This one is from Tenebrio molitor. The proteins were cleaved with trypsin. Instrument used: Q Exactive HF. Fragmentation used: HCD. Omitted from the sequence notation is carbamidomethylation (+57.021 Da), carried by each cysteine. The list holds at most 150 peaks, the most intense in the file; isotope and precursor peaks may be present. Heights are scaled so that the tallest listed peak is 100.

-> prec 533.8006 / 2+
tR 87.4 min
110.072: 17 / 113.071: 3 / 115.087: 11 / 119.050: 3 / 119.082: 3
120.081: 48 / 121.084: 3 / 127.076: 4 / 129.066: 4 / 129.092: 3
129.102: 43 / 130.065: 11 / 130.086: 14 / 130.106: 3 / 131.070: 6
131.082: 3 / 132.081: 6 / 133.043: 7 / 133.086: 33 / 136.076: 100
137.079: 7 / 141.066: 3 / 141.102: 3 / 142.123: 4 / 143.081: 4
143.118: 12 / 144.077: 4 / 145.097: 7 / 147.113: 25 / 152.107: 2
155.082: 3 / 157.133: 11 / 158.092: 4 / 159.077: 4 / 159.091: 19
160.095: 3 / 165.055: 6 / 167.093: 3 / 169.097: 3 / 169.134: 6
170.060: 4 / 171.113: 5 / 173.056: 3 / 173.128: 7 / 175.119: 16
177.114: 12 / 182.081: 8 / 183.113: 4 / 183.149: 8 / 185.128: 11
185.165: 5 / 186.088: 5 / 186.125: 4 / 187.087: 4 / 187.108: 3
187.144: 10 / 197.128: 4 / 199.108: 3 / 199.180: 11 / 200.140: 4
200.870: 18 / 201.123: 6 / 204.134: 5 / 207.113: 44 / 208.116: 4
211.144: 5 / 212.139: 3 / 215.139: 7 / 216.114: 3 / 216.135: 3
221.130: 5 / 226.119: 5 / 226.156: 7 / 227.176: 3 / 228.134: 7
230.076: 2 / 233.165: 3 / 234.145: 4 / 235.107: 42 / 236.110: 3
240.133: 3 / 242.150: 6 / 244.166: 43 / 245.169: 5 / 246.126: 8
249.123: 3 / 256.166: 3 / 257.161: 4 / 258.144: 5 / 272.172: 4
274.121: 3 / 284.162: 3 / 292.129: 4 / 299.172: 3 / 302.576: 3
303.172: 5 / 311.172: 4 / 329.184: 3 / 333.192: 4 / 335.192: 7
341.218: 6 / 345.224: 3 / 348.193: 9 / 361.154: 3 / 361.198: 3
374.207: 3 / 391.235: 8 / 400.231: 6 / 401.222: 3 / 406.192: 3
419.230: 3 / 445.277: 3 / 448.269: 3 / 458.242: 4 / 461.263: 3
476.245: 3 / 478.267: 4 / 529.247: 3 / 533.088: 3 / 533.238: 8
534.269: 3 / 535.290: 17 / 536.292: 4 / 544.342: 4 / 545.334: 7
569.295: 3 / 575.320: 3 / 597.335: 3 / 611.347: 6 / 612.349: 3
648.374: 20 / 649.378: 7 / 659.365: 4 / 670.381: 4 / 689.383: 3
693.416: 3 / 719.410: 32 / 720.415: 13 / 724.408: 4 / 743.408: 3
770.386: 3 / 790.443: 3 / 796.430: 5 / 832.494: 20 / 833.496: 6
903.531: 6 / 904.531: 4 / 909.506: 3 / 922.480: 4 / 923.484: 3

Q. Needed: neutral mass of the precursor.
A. 1065.587 Da [(m/z − 1.00728) × 2].

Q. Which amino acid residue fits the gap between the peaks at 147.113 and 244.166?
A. With a residue mass of 97.053, proline (P) matches the gap of 97.053.

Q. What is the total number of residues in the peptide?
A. The peptide is 10 residues long.

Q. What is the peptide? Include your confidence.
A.
#1 YAIALGSFPK (confidence 0.99)

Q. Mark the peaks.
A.
120.08: Imm-F
121.08: Imm-F M+1
129.10: y1-H2O
130.09: y1-NH3
130.11: y1-H2O M+1
136.08: Imm-Y
137.08: Imm-Y M+1
143.12: int LG-CO
147.11: y1
157.13: int AI-CO
171.11: int LG
185.13: int AI
207.11: a2
208.12: a2 M+1
226.16: y2-H2O
235.11: b2
236.11: b2 M+1
240.13: int LGS-H2O
242.15: int ALG
244.17: y2
245.17: y2 M+1
256.17: int AIA
258.14: int LGS
274.12: int GSF-H2O
292.13: int GSF
329.18: int ALGS
348.19: b3
374.21: y3-NH3
391.24: y3
401.22: b4-H2O
419.23: b4
478.27: y4
648.37: y6
649.38: y6 M+1
719.41: y7
720.42: y7 M+1
832.49: y8
833.50: y8 M+1
903.53: y9
904.53: y9 M+1

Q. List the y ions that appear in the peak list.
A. y1, y2, y3, y4, y6, y7, y8 and y9.

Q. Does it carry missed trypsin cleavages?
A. No missed cleavages.